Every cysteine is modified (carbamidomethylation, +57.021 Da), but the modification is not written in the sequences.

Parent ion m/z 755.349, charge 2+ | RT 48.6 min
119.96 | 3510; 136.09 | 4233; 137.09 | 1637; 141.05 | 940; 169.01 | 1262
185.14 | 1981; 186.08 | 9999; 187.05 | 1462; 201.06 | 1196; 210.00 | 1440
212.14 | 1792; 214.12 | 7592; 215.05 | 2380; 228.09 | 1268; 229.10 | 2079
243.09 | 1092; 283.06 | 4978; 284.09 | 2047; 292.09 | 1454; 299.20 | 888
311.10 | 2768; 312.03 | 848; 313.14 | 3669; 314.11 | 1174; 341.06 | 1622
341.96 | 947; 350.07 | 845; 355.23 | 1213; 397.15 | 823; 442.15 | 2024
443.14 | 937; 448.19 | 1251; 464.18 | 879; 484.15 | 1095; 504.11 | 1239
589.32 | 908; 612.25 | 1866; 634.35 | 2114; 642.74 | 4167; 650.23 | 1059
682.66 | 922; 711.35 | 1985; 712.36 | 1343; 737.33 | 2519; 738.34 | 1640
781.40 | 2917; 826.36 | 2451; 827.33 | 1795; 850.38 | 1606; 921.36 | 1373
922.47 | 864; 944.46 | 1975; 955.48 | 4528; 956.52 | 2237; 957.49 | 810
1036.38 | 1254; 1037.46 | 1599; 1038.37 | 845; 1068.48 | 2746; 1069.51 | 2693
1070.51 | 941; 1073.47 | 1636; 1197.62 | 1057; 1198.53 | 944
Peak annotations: 292.09 y2 +HK[Label:13C(6)15N(2)], 464.18 y4 +GD, 650.23 y5 +W, 737.33 y6 +S, 850.38 y7 +I, 921.36 y8 +A, 1036.38 y9 +D, 311.10 b2 +FY, 589.32 b4 +YD, 283.06 a2, 136.09 immonium Y, 922.47 y8 M+1
Likeliest peptide: FYYDAISWGDHK[Label:13C(6)15N(2)]
Certainty: 99%
PTMs: a heavy SILAC label on K12
Intensity explained: 19%
Bonds covered: 8 of 11
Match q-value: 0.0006
Species: Saccharomyces cerevisiae
Neutral mass: 1508.683 Da
Order not fixed by the main ion series: F1-Y2, G9-D10, H11-K12

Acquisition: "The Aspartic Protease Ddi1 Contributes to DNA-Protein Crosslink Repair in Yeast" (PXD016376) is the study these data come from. The biological source of the sample is Saccharomyces cerevisiae. Experimental condition: material: chromatin fraction. The peptides result from digestion with trypsin. Mass spectrometer Orbitrap Fusion, fragmentation HCD. Fragment masses are of low resolution, good to about 0.5 m/z.